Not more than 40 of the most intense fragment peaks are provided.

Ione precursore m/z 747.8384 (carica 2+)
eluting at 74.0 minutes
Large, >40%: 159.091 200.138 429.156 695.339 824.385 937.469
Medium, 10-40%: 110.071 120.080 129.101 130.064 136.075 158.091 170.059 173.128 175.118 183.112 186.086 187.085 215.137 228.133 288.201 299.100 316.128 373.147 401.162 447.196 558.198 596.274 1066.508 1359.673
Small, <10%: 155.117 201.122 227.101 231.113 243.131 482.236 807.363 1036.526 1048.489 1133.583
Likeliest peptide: C[Pyro-carbamidomethyl]VWEIEVNSGYR
Est. probability: 0.70
Precursor neutral mass: 1493.662 Da
Assigned peaks: {"y1": 175.12, "y4": 482.24, "y5": 596.27, "y6": 695.34, "y7": 824.39, "y8": 937.47, "y9": 1066.51, "b3": 429.16, "b4": 558.20, "y1-NH3": 158.09, "y7-NH3": 807.36, "y9-H2O": 1048.49, "a3": 401.16, "internal-EI-CO": 215.14, "internal-EI": 243.13, "internal-WE": 316.13, "Y immonium": 136.08, "W immonium": 159.09}

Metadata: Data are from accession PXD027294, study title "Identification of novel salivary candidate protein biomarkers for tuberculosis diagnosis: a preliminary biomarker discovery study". This one is from Homo sapiens. Saliva from people presenting with symptoms suggestive of tuberculosis was profiled by label-free shotgun proteomics to find candidate diagnostic protein biomarkers. Eleven confirmed TB cases were age-matched with eleven patients with other respiratory diseases, and pooled TB and non-TB samples were also run. Conditions of this sample: material: saliva. The peptides result from digestion with trypsin. Fragmentation: HCD; instrument: Q Exactive.